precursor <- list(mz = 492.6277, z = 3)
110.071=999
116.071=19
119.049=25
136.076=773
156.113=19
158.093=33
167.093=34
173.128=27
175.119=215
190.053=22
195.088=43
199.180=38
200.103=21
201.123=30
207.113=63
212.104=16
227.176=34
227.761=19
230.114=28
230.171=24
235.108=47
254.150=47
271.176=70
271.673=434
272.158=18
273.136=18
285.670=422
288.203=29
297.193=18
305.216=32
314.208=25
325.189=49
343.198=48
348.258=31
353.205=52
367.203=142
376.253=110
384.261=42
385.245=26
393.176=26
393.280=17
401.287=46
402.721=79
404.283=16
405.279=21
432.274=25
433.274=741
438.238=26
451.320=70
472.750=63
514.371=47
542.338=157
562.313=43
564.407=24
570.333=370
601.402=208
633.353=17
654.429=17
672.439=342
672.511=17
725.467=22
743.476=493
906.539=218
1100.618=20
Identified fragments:
mz,ion
175.119,y1 +R
288.203,y2 +I
401.287,y3 +I
514.371,y4 +I
601.402,y5 +S
672.439,y6 +A
743.476,y7 +A
906.539,y8 +Y
1100.618,y10 +GH
376.253,b1 +[TMTpro]-A
433.274,b2 +G
570.333,b3 +H
285.670,b3(2+)
367.203,b4(2+) +Y
402.721,b5(2+) +A
438.238,b6(2+) +A
158.093,y1-17
271.176,y2-17
384.261,y3-17
654.429,y6-18
725.467,y7-18
472.750,b7-18(2+)
348.258,a1
405.279,a2
542.338,a3
167.093,int. GH-28
173.128,int. SI-28
195.088,int. GH
199.180,int. II-28
201.123,int. SI
207.113,int. YA-28
212.104,int. AAS-18
227.176,int. II
230.114,int. AAS
235.108,int. YA
254.150,int. ASI-18
272.158,int. ASI
314.208,int. SII
343.198,int. AASI
385.245,int. ASII
393.176,int. YAAS
110.071,immonium H
136.076,immonium Y
305.216,tag ion
Interpretation: [TMTpro]-AGHYAASIIIR
Conf.: 0.99
Formula: C61[13C]7H111N17[15N]2O17 | Calculated monoisotopic mass: 1474.8581 Da | Matched intensity: 87% | Backbone bonds with an ion: 10 of 10 | From protein: Adenosine kinase (ADK, P55263) | Position in protein: 339-349 | Protein's organism: Homo sapiens | Residues whose order the peaks leave open: none

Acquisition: Biological source: Homo sapiens. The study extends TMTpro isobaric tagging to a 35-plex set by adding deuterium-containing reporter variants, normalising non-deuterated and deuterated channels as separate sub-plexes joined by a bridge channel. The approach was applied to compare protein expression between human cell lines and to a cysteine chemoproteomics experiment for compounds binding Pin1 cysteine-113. Cleavage enzyme: trypsin. Fragmentation = HCD.